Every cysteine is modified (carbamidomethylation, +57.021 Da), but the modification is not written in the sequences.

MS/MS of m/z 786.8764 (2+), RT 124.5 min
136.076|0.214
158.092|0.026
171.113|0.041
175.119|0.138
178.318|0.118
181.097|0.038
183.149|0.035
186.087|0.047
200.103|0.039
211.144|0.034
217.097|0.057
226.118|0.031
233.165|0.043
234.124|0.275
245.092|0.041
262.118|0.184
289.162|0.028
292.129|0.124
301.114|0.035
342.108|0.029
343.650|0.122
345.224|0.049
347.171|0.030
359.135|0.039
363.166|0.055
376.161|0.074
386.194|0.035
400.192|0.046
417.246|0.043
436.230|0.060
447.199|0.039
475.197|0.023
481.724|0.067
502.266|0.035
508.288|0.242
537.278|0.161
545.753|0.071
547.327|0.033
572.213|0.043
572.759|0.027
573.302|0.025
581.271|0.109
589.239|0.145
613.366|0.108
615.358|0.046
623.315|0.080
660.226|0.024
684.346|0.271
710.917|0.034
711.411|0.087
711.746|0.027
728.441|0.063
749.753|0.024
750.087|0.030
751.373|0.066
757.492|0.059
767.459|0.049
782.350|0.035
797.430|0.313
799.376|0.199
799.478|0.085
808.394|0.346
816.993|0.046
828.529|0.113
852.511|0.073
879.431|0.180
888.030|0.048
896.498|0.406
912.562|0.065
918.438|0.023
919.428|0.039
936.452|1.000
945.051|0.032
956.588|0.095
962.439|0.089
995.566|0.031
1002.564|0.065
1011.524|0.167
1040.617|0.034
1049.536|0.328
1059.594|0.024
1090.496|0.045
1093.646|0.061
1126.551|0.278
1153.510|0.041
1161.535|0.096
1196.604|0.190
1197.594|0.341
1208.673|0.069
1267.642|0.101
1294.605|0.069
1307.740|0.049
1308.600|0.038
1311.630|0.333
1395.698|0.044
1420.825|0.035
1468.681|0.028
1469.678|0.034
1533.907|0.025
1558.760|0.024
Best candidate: NFNADDVLFTFNR
Estimated confidence: very strong
Modifications: none | Formula: C71H101N19O22 | Theoretical neutral mass: 1571.7369 Da | Share of listed intensity explained: 34% | Observed mass: 1571.738 Da
Matched peaks:
y1+	175.12
y2+	289.16
y3+	436.23
y4+	537.28
y5+	684.35
y6+	797.43
y7+	896.50
y8+	1011.52
y9+	1126.55
y10+	1197.59
y11+	1311.63
b2+	262.12
b3+	376.16
b4+	447.20
y1-NH3+	158.09
y11-NH3+	1294.61
b2-NH3+	245.09
b3-NH3+	359.14
b6-NH3+	660.23
a2+	234.12
internal NAD	301.11
internal TFN	363.17

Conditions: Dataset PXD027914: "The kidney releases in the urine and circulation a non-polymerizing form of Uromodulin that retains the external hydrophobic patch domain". Recorded for this sample: organism: Homo sapiens; method: Orbitrap Fusion Lumos, trypsin digest, EThcD. Enzyme: trypsin. Method used for fragmentation: HCD.